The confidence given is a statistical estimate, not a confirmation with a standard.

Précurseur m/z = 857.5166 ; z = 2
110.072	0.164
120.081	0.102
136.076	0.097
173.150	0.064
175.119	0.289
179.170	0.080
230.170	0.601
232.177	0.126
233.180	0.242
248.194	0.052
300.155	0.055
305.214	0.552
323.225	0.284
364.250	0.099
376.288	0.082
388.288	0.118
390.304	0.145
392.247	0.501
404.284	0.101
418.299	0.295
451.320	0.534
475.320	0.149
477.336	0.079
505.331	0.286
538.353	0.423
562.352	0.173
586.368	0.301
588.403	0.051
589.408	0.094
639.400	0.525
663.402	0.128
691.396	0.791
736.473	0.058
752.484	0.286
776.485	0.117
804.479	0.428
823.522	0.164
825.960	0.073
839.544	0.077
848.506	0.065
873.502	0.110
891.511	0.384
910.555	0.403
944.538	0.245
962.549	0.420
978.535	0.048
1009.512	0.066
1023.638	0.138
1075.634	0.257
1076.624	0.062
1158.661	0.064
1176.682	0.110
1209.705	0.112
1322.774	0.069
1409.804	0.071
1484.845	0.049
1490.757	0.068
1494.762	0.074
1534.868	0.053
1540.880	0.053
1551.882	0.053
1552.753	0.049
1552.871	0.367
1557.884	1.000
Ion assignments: internal LGE at 300.155, tag ion at 305.214, a1 at 364.250, b1 at 392.247, y1 at 451.320, a2 at 477.336, b2 at 505.331, y2 at 538.353, b3 at 562.352, y3 at 639.400, a4 at 663.402, b4 at 691.396, y4 at 752.484, a5 at 776.485, b5 at 804.479, y5 at 823.522, prec-H2O 2+ at 848.506, b6-H2O at 873.502, b6 at 891.511, y6 at 910.555, b7-H2O at 944.538, b7 at 962.549, y7 at 1023.638, b8 at 1075.634, b9-H2O at 1158.661, b9 at 1176.682, y9 at 1209.705
Likeliest peptide: [+304.2071]-SLGEISALTSK[+304.2071]
Assignment confidence: high, 99%
Mods: a TMTpro tag on the N-terminus and a TMTpro tag on K11
Chemical formula: C63[13C]14H134N14[15N]4O24
Calculated mass: 1713.0169 Da
Precursor error: +1.0 ppm
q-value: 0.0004
From protein: Vinculin (VCL, P18206)
Position in protein: 434-444
Protein's organism: Homo sapiens
Neutral mass: 1713.019 Da
Stretches of unproven order: none

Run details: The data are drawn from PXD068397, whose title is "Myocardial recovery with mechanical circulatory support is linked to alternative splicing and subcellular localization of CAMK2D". The biological material was derived from Homo sapiens. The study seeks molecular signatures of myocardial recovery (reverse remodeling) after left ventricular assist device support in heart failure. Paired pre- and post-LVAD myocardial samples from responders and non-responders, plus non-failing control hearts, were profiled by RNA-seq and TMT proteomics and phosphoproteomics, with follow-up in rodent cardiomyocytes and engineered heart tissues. The digesting enzyme was trypsin. The instrument in this experiment was Q Exactive HF-X. Processing: isotope clusters collapsed and converted to charge 1; other peaks left as measured.